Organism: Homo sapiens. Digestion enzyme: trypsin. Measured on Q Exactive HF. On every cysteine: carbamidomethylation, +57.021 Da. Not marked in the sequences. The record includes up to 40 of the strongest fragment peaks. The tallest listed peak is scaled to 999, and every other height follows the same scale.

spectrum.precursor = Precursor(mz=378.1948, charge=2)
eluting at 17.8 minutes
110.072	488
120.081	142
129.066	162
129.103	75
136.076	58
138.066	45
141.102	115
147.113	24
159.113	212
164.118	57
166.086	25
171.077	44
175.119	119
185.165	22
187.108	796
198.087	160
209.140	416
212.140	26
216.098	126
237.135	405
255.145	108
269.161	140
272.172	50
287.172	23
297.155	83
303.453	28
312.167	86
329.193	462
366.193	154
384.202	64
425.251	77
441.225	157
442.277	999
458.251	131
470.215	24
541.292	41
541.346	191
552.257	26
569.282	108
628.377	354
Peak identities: {"110.07": "imm(H)", "120.08": "imm(F)", "187.11": "y2", "209.14": "a2", "237.14": "b2", "297.16": "y3-H2O", "366.19": "b3-H2O", "384.20": "b3", "441.23": "b4", "541.29": "a5", "552.26": "b5-NH3", "569.28": "b5"}
Match: HVFGQPA [0.90]
Modifications: none | Molecular formula: C35H50N10O9 | Monoisotopic mass: 754.3762 Da | Precursor error: -1.6 ppm | Backbone bonds with an ion: 4 of 6 | Protein match: Coronin-1A (CORO1A, P31146) | Location: 13-19 | Protein's organism: Homo sapiens | Measured neutral mass: 754.375 Da | Stretches of unproven order: H1-V2, P6-A7